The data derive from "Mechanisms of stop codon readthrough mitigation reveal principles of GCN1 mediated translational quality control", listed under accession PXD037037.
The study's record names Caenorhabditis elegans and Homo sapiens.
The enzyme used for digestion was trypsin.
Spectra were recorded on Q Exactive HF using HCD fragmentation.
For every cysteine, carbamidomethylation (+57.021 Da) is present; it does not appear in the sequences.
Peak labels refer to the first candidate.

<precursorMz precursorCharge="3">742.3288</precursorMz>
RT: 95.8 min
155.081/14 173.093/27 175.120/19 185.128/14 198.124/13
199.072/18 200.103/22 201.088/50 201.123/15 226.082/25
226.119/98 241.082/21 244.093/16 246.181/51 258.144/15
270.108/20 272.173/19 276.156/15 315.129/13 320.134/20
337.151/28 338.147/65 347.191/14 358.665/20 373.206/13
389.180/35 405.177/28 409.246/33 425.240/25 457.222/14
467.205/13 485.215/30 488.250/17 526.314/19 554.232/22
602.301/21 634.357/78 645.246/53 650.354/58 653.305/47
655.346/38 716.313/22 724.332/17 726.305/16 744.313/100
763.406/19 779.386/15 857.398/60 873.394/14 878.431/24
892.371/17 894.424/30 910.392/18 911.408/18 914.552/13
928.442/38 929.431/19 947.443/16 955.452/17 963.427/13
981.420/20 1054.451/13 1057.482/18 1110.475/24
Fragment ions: 744.313 -> b6; 338.147 -> b3; 857.398 -> b7; 650.354 -> y5; 645.246 -> b5; 246.181 -> y2; 201.088 -> b2; 928.442 -> b8; 409.246 -> y3; 894.424 -> y7; 485.215 -> b4; 405.177 -> internal P[+15.9949]QY; 173.093 -> a2; 320.134 -> b3-H2O; 1057.482 -> b9; 726.305 -> b6-H2O; 779.386 -> y6; 457.222 -> a4; 467.205 -> b4-H2O; 315.129 -> internal AEN; 1054.451 -> y8
Call: EAHFCVLAENCDEP[+15.9949]QYVK
Estimated confidence: moderate
Measured neutral mass: 2223.965 Da